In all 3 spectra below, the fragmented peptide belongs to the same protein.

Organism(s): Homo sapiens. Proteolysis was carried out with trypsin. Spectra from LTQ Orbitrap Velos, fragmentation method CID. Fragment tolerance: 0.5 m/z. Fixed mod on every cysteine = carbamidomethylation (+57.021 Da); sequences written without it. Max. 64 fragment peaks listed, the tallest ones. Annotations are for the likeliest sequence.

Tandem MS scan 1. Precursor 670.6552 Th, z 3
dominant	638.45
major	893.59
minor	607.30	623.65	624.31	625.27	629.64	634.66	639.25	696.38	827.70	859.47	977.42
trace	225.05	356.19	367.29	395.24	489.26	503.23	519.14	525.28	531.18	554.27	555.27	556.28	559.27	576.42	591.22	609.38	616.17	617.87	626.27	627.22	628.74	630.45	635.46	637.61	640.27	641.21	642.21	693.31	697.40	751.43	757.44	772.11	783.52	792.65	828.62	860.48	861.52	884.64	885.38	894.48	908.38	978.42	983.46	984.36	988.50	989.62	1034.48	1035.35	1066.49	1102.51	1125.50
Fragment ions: b2 225.05; b3 356.19; y4 554.27; b5 556.28; b10²⁺ 576.42; y5-H2O 607.30; y5 625.27; y5 M+1 626.27; b12²⁺ 693.31; y6 696.38; y6 M+1 697.40; b7 772.11; y14²⁺ 827.70; y7 859.47; y7 M+1 860.48; y15²⁺ 893.59; b8 908.38; y8 988.50; y8 M+1 989.62; y9 1102.51
Interpretation: SHMAEESK[+8.0142]NEYAAQLQR[+10.0083]
Reliability: 99%

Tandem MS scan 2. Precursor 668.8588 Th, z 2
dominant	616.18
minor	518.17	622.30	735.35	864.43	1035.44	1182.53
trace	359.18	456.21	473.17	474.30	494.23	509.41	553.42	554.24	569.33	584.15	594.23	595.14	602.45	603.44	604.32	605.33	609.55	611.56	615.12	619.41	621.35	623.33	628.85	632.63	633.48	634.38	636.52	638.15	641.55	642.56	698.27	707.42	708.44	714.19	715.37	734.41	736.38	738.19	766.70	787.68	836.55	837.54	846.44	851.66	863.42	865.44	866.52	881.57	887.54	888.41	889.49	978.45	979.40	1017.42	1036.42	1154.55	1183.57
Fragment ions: y3 359.18; y4-NH3 456.21; y4 473.17; y4 M+1 474.30; b4 494.23; b9²⁺ 518.17; y5-H2O 584.15; b5-NH3 605.33; b5 622.30; b5 M+1 623.33; y6-NH3 698.27; b6 735.35; b6 M+1 736.38; b7-H2O 846.44; b7 864.43; b7 M+1 865.44; b8 978.45; b8 M+1 979.40; b9-H2O 1017.42; b9 1035.44; b9 M+1 1036.42; a10 1154.55; b10 1182.53; b10 M+1 1183.57
Interpretation: R[+10.0083]AQQQLENGFK[+8.0142]
Reliability: 99%

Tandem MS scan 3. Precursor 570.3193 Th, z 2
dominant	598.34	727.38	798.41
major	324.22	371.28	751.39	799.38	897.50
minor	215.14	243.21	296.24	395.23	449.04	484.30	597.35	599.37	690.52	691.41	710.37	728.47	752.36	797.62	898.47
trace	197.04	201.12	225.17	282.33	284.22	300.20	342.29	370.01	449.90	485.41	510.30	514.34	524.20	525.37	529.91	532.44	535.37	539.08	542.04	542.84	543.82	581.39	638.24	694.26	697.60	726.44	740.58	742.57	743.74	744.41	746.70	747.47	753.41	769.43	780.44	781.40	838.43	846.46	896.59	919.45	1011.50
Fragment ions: a2 215.14; b2-H2O 225.17; b2 243.21; y2 284.22; b3-H2O 324.22; b3 342.29; y3 371.28; b4-H2O 395.23; y4 484.30; y4 M+1 485.41; a5 514.34; b5-H2O 524.20; y5-NH3 581.39; y5 598.34; y5 M+1 599.37; b6-H2O 638.24; y6-NH3 710.37; y6 727.38; y6 M+1 728.47; b7-H2O 751.39; b7 769.43; y7-H2O 780.44; y7-NH3 781.40; y7 798.41; y7 M+1 799.38; b8-H2O 838.43; y8 897.50; y8 M+1 898.47
Interpretation: ELVAENLSVR[+10.0083]
Reliability: 99%

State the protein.
Cdc42-interacting protein 4 (TRIP10, Q15642).

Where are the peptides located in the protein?
ELVAENLSVR (88-97), RAQQQLENGFK (122-132), SHMAEESKNEYAAQLQR (180-196).

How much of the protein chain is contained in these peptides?
6%, that is 38 of 601 residues.